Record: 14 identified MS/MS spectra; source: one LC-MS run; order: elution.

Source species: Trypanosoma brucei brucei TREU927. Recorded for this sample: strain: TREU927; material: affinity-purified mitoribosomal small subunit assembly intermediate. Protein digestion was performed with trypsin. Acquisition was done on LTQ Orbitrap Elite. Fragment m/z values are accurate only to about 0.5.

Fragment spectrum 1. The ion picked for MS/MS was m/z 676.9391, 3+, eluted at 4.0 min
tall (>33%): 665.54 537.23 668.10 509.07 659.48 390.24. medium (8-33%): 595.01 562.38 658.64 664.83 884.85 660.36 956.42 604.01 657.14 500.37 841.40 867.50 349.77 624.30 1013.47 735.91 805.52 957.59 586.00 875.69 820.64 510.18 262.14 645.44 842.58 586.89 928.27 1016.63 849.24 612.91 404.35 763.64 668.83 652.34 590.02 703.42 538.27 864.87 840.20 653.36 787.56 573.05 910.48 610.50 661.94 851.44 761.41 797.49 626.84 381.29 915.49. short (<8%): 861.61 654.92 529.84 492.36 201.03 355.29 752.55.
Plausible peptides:
#1 HATAQDGC[+57.0215]DGPNQDGDGASR | 0.99
Modified residues: carbamidomethylation on C8
Error: -1.6 ppm
Explained intensity: 38%
What each peak is: 262.14 y2, 381.29 b4, 390.24 y4, 492.36 b5-NH3, 509.07 y10^2, 537.23 y11^2, 562.38 y6, 595.01 y12^2, 612.91 b12^2, 624.30 b6, 668.10 b13-H2O^2, 703.42 y14^2, 752.55 y15-NH3^2, 805.52 y8, 820.64 b16^2, 841.40 b8, 842.58 b8+i, 956.42 b9, 957.59 b9+i, 1013.47 b10, 1016.63 y10

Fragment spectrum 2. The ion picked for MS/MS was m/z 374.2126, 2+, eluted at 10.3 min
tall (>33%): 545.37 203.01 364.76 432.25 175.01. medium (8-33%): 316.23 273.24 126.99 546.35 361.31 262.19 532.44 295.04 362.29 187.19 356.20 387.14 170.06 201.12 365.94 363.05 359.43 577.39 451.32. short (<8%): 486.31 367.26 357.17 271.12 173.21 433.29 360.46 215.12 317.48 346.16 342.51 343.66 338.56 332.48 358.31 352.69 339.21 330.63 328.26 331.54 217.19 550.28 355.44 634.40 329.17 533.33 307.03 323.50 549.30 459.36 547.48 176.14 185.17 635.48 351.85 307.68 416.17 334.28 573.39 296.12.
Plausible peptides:
#1 AMIAVSR | 0.99
Modified residues: none
Error: -0.3 ppm
Explained intensity: 57%
What each peak is: 175.01 y1 or a2, 185.17 b2-H2O, 203.01 b2, 262.19 y2, 273.24 y5^2, 316.23 b3, 361.31 y3, 364.76 p-H2O^2, 387.14 b4, 432.25 y4, 433.29 y4+i, 486.31 b5, 545.37 y5, 546.35 y5+i, 573.39 b6

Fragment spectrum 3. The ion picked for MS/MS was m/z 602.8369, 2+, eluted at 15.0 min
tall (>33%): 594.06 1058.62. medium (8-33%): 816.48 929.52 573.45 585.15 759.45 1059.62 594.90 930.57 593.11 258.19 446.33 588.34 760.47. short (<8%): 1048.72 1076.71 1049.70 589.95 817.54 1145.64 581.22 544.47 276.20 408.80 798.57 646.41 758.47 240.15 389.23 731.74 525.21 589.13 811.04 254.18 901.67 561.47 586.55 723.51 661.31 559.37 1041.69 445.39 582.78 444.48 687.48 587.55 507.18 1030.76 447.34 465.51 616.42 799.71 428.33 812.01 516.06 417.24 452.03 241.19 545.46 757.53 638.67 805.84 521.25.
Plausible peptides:
#1 RPYTAGLGLEK | 0.99
Modified residues: none
Error: -1.6 ppm
Explained intensity: 58%
What each peak is: 254.18 b2, 258.19 y2-H2O, 276.20 y2, 417.24 b3, 428.33 y4-H2O, 446.33 y4, 447.34 y4+i, 559.37 y5, 594.06 p-H2O^2, 616.42 y6, 646.41 b6, 687.48 y7, 759.45 b7, 760.47 b7+i, 798.57 b8-H2O, 799.71 b8-H2O+i, 816.48 b8, 817.54 b8+i, 929.52 b9, 930.57 b9+i, 1048.72 y10, 1058.62 b10, 1059.62 b10+i

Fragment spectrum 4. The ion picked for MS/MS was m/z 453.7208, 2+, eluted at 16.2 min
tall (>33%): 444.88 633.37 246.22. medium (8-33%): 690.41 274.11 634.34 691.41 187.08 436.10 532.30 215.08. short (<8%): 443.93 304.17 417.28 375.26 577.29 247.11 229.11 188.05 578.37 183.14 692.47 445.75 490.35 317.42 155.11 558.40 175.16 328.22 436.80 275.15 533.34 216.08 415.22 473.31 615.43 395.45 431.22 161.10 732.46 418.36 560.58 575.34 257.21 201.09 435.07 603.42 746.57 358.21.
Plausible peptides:
#1 C[+57.0215]LTDLER | 0.99
Modified residues: carbamidomethylation on C1
Error: -0.7 ppm
Explained intensity: 66%
What each peak is: 175.16 y1, 246.22 a2, 274.11 b2, 304.17 y2, 317.42 y5^2, 375.26 b3, 417.28 y3, 418.36 y3+i, 444.88 p-H2O^2, 490.35 b4, 532.30 y4, 533.34 y4+i, 633.37 y5, 634.34 y5+i

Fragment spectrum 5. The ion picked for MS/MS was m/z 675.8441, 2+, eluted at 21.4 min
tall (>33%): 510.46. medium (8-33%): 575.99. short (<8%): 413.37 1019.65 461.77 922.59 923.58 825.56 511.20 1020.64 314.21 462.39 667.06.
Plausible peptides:
#1 VTMPPPPGGEVGGR | 0.90
Modified residues: none
Error: -1.9 ppm
Explained intensity: 97%
What each peak is: 314.21 b3-H2O, 413.37 y9^2, 461.77 y10^2, 510.46 y11^2, 575.99 y12^2, 825.56 y9, 922.59 y10, 923.58 y10+i, 1019.65 y11, 1020.64 y11+i

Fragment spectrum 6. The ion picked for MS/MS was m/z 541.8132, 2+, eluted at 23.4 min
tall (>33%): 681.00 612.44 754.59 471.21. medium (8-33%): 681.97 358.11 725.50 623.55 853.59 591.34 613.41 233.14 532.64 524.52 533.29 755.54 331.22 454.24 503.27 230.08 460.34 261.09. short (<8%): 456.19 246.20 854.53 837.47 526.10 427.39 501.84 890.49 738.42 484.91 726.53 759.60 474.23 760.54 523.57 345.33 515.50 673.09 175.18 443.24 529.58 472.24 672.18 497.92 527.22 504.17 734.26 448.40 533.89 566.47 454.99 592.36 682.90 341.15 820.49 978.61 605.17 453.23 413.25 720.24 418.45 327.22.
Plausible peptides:
#1 NDQLPVAVVK | 0.99
Modified residues: none
Error: -1.2 ppm
Explained intensity: 41%
What each peak is: 230.08 b2, 246.20 y2, 327.22 y3-H2O, 341.15 b3-NH3, 345.33 y3, 358.11 b3, 443.24 a4, 453.23 b4-H2O, 454.24 b4-NH3, 471.21 b4, 472.24 b4+i, 515.50 y5, 532.64 p-H2O^2, 612.44 y6, 613.41 y6+i, 725.50 y7, 726.53 y7+i, 738.42 b7, 820.49 b8-NH3, 837.47 b8, 853.59 y8, 854.53 y8+i

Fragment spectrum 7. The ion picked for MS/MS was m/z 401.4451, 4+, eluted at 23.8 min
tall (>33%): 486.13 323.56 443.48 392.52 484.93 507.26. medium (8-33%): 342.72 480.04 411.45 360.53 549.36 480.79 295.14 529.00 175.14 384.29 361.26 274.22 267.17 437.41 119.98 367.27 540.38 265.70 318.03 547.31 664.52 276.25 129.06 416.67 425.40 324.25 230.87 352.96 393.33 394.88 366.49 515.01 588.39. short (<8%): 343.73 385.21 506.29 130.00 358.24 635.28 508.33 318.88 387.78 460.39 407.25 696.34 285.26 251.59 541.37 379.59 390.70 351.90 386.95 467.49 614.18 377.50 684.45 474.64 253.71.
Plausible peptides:
#1 FKTEEFHHWWR | 0.99
Modified residues: none
Error: -0.9 ppm
Explained intensity: 49%
What each peak is: 119.98 imm. F, 175.14 y1, 253.71 b4^2, 274.22 y3^2, 276.25 b2, 323.56 y6^3, 342.72 y4^2, 361.26 y2, 411.45 y5^2, 443.48 y9^3, 460.39 b7^2, 484.93 y6^2, 486.13 y10^3, 506.29 b4, 529.00 b8^2, 547.31 y3, 549.36 y7^2, 635.28 b5, 664.52 y9^2, 684.45 y4

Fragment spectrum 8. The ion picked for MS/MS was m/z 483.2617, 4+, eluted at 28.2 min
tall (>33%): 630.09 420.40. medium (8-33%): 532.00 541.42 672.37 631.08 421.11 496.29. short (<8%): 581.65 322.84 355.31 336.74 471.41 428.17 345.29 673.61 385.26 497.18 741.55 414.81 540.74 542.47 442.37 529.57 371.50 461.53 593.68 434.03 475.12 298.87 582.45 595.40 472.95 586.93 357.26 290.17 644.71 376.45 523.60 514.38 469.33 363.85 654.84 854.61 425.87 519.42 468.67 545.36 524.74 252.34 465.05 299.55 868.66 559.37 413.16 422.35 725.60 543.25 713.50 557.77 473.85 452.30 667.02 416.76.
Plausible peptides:
#1 VRGEVMPVAHLMQHLGR | 0.99
Modified residues: none
Error: -0.6 ppm
Explained intensity: 67%
What each peak is: 336.74 b6^2, 345.29 y3, 385.26 b7^2, 420.40 y11^3, 442.37 b4, 496.29 y8^2, 532.00 y9^2, 541.42 b5, 542.47 b5+i, 581.65 y10^2, 595.40 b11^2, 630.09 y11^2, 672.37 b6, 741.55 y6

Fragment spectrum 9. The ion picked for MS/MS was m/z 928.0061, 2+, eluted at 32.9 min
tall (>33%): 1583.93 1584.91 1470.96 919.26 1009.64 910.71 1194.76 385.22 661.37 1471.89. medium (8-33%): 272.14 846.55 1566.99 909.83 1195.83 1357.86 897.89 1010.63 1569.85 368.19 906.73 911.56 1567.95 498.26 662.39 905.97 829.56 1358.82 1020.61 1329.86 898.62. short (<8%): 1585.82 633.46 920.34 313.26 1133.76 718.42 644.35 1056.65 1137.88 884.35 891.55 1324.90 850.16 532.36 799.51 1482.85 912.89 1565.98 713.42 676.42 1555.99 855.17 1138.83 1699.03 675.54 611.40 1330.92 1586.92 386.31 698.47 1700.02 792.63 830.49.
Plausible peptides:
#1 RLDFEGKPLTSLPEPR | 0.99
Modified residues: none
Error: -1.2 ppm
Explained intensity: 76%
What each peak is: 272.14 y2, 368.19 b3-NH3, 385.22 b3, 386.31 b3+i, 498.26 y4, 532.36 b4, 611.40 y5, 633.46 a5, 644.35 b5-NH3, 661.37 b5, 662.39 b5+i, 698.47 y6, 718.42 b6, 792.63 b14^2, 799.51 y7, 829.56 b7-NH3, 830.49 b7-NH3+i, 846.55 b7, 850.16 y15^2, 919.26 p-H2O^2, 1009.64 y9, 1010.63 y9+i, 1056.65 b9, 1194.76 y11, 1195.83 y11+i, 1329.86 a12, 1357.86 b12, 1358.82 b12+i, 1470.96 y13, 1471.89 y13+i, 1555.99 a14, 1565.98 b14-H2O, 1566.99 b14-NH3, 1567.95 b14-NH3+i, 1583.93 b14, 1584.91 b14+i, 1699.03 y15, 1700.02 y15+i

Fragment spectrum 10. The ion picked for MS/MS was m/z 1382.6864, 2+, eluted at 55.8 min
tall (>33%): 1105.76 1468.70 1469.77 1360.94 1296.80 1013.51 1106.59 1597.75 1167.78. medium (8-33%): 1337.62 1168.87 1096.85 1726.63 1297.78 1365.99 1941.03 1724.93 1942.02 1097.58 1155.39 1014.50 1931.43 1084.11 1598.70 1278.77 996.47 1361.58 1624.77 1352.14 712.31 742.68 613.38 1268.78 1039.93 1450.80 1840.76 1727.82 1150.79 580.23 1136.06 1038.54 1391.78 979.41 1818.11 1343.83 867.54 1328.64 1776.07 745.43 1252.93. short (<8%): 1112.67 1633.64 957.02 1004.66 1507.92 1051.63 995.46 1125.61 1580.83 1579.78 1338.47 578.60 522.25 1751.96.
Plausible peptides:
#1 LQVVDRLTLEEPTQEC[+57.0215]YLELC[+57.0215]R | 0.90
Modified residues: carbamidomethylation on C16 and carbamidomethylation on C21
Error: +0.4 ppm
Explained intensity: 52%
What each peak is: 995.46 y7-H2O, 996.47 y7-NH3, 1013.51 y7, 1014.50 y7+i, 1105.76 y17^2, 1125.61 y8-NH3, 1150.79 b10-NH3, 1167.78 b10, 1168.87 b10+i, 1268.78 a11, 1278.77 b11-H2O, 1296.80 b11, 1297.78 b11+i, 1468.70 y11, 1469.77 y11+i, 1579.78 y12-H2O, 1580.83 y12-H2O+i, 1597.75 y12, 1598.70 y12+i, 1751.96 b15, 1941.03 y15, 1942.02 y15+i

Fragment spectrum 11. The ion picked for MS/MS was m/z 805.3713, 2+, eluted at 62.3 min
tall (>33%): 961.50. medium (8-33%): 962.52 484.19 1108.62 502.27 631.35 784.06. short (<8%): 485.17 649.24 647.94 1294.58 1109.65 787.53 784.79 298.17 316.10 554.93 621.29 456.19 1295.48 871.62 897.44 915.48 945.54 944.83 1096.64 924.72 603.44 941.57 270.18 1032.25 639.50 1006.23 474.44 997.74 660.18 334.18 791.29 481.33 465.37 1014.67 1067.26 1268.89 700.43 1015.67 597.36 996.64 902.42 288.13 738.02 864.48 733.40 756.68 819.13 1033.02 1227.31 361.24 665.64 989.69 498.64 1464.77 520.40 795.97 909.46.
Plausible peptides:
#1 EWWFPNEM[+15.9949]LDVK | 0.99
Modified residues: oxidation on M8
Error: -0.1 ppm
Explained intensity: 65%
What each peak is: 288.13 a2, 298.17 b2-H2O, 316.10 b2, 361.24 y3, 456.19 y4-H2O, 481.33 y8^2, 484.19 b3-H2O, 502.27 b3, 554.93 y9^2, 631.35 b4-H2O, 647.94 y10^2, 649.24 b4, 733.40 y6-NH3, 864.48 y7, 961.50 y8, 962.52 y8+i, 1108.62 y9, 1109.65 y9+i, 1294.58 y10, 1295.48 y10+i

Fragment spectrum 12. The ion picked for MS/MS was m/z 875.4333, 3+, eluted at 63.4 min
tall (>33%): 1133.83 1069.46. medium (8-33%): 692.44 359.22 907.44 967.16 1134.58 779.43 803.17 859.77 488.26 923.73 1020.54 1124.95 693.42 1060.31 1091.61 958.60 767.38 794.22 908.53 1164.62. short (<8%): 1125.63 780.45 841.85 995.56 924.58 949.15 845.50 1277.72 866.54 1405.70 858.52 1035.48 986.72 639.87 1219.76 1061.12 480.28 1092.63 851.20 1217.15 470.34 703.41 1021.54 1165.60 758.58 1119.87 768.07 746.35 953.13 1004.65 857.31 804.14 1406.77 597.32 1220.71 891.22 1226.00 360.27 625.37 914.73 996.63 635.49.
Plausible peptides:
#1 AAGHGLWNDLELQQALQSGFEPSR | 0.99
Modified residues: none
Error: +0.1 ppm
Explained intensity: 73%
What each peak is: 359.22 y3, 360.27 y3+i, 470.34 y4-H2O, 488.26 y4, 635.49 y5, 692.44 y6, 703.41 b13^2, 767.38 b14^2, 779.43 y7, 780.45 y7+i, 794.22 b15-H2O^2, 803.17 b15^2, 859.77 b16^2, 907.44 y8, 908.53 y8+i, 923.73 b17^2, 967.16 b18^2, 995.56 b19^2, 1020.54 y9, 1021.54 y9+i, 1035.48 b10, 1069.46 b20^2, 1091.61 y10, 1092.63 y10+i, 1133.83 b21^2, 1164.62 b11, 1165.60 b11+i, 1219.76 y11, 1220.71 y11+i, 1277.72 b12, 1405.70 b13, 1406.77 b13+i

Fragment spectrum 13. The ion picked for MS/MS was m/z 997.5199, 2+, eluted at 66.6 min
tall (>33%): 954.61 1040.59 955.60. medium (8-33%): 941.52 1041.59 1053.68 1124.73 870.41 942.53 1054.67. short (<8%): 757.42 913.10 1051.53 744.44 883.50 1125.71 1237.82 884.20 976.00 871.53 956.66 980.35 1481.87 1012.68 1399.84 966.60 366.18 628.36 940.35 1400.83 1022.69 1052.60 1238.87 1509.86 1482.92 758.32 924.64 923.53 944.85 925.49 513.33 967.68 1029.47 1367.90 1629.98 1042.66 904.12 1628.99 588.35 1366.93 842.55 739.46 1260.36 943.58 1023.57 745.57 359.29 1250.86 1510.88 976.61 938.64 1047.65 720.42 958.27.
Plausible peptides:
#1 DLHFDELAVPLGVNDLAR | 0.99
Modified residues: none
Error: -0.8 ppm
Explained intensity: 80%
What each peak is: 359.29 y3, 366.18 b3, 513.33 b4, 588.35 y5, 628.36 b5, 744.44 y7, 745.57 y7+i, 757.42 b6, 758.32 b6+i, 870.41 b7, 871.53 b7+i, 883.50 y16^2, 923.53 b8-H2O, 941.52 b8, 942.53 b8+i, 954.61 y9, 955.60 y9+i, 1022.69 b9-H2O, 1040.59 b9, 1041.59 b9+i, 1053.68 y10, 1054.67 y10+i, 1124.73 y11, 1125.71 y11+i, 1237.82 y12, 1238.87 y12+i, 1481.87 y14, 1482.92 y14+i

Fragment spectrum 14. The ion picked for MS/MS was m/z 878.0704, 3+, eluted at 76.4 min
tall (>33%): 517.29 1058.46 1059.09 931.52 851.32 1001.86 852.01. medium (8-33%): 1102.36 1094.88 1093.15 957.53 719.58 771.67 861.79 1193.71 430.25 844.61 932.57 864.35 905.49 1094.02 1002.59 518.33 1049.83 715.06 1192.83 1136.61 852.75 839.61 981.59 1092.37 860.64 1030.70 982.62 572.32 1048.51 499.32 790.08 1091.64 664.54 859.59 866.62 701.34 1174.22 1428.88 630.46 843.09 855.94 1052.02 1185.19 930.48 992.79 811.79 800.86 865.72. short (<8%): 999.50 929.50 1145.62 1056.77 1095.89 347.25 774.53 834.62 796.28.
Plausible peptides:
#1 GGTNELFGESYSDMNVSDVLSPWK | 0.90
Modified residues: none
Error: +3.6 ppm
Explained intensity: 49%
What each peak is: 430.25 y3, 499.32 y4-H2O, 517.29 y4, 518.33 y4+i, 572.32 b6, 630.46 y5, 701.34 b7-H2O, 844.61 y7, 851.32 b16^2, 864.35 y15^2, 905.49 b9, 931.52 y8, 932.57 y8+i, 957.53 y17^2, 1001.86 b19^2, 1030.70 y9, 1058.46 b20^2, 1093.15 b21-H2O^2, 1102.36 b21^2